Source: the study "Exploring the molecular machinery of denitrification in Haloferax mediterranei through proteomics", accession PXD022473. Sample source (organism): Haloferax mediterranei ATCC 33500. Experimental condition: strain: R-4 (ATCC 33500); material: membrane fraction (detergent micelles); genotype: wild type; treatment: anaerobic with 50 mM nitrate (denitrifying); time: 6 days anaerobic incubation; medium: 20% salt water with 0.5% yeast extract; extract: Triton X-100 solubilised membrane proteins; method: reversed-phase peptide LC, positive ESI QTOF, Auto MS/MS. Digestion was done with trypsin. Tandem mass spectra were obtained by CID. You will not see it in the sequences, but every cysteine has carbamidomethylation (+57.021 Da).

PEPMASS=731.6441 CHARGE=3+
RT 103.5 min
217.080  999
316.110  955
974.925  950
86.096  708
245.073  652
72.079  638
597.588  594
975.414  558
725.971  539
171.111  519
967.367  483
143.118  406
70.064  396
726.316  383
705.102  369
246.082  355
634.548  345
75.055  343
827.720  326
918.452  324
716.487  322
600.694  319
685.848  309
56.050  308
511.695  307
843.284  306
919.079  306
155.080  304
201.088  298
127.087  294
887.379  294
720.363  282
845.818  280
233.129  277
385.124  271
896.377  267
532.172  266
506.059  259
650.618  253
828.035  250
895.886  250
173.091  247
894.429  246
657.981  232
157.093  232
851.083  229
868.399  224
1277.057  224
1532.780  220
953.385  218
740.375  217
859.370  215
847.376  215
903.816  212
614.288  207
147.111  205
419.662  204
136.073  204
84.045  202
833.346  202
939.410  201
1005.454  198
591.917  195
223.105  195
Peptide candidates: not identified
Measured neutral mass: 2191.910 Da